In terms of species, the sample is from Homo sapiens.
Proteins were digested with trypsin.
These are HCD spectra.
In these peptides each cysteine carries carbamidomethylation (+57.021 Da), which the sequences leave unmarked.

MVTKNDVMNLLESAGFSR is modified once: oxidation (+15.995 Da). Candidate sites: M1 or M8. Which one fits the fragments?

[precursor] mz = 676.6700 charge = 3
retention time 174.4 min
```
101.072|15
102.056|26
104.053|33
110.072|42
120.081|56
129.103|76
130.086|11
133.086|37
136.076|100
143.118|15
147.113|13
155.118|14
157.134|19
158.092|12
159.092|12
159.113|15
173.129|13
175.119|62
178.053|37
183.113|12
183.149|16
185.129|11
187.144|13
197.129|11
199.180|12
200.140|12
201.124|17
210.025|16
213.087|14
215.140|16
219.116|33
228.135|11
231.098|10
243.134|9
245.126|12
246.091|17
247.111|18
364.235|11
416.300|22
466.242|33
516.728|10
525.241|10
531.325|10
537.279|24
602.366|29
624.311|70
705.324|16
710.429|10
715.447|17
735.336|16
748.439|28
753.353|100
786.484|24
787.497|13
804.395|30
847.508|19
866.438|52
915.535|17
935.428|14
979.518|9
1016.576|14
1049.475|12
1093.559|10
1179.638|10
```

Modification site M1, peptide M[+15.9949]VTKNDVMNLLESAGFSR. The evidence from b2 at 247.111, b6 at 705.324 and b7 at 804.395 fits M1 and not M8.

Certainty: secure, 99%
Assigned peaks: 175.119 = y1, 466.242 = y4, 537.279 = y5, 624.311 = y6, 753.353 = y7, 866.438 = y8, 979.518 = y9, 1093.559 = y10, 247.111 = b2, 705.324 = b6, 804.395 = b7, 935.428 = b8, 1049.475 = b9, 525.241 = b9++, 158.092 = y1-NH3, 245.126 = y2-NH3, 735.336 = y7-H2O, 183.113 = b2-CH4SO, 516.728 = b9-NH3++, 219.116 = a2, 173.129 = internal-VT-CO, 200.140 = internal-NL-CO, 201.124 = internal-VT, 215.140 = internal-LE-CO, 228.135 = internal-NL, 243.134 = internal-LE, 246.091 = internal-MN, 102.056 = immonium E, 104.053 = immonium M, 120.081 = immonium F